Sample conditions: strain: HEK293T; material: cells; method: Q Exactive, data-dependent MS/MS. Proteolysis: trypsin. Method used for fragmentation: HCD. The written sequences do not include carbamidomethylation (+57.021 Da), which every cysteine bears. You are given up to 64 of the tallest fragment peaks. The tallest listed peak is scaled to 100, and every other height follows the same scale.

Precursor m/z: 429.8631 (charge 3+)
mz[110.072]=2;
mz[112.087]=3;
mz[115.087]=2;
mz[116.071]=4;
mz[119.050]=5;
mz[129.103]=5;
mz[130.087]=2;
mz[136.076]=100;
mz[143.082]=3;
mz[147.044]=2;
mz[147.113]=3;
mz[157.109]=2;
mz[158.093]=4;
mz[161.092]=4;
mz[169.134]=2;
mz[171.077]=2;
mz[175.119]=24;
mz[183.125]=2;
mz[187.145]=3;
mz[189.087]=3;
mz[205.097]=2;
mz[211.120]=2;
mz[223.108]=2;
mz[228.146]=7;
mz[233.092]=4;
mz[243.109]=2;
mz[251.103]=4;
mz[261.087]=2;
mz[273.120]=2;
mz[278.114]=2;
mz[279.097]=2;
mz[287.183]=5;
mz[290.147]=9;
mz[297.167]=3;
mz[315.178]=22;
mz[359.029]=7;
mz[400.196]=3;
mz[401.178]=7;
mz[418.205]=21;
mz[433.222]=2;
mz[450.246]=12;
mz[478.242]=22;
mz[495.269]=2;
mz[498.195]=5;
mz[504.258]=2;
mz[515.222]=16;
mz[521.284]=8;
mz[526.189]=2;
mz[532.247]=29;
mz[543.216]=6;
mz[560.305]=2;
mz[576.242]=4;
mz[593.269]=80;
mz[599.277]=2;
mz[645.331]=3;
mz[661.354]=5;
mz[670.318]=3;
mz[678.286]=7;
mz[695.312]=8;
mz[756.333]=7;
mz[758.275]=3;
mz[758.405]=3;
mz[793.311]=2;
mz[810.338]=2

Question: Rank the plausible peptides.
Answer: RASYDYNQDR - almost certain

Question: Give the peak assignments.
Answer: 112.087 imm(R-NH3), 136.076 imm(Y), 157.109 y1-H2O, 158.093 b3(2+), 175.119 y1, 211.120 b2-NH3, 223.108 internal-SY-CO, 228.146 b2, 233.092 internal-SY-H2O, 243.109 internal-NQ, 251.103 internal-SY, 273.120 y2-NH3, 278.114 internal-YN, 279.097 internal-YD, 287.183 a3, 290.147 y2, 297.167 b3-H2O, 315.178 b3, 400.196 y3-H2O, 401.178 y3-NH3, 418.205 y3, 450.246 a4, 478.242 b4, 515.222 y4-NH3, 532.247 y4, 576.242 b5-NH3, 593.269 b5, 678.286 y5-NH3, 695.312 y5, 756.333 b6, 793.311 y6-NH3, 810.338 y6

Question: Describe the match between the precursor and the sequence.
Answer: The calculated value is m/z 429.8619, and the resulting error is +2.7 ppm.

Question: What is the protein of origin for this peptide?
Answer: Msx2-interacting protein (SPEN, Q96T58), residues 621 to 630.

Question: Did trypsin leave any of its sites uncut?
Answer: Missed after R1; count 1.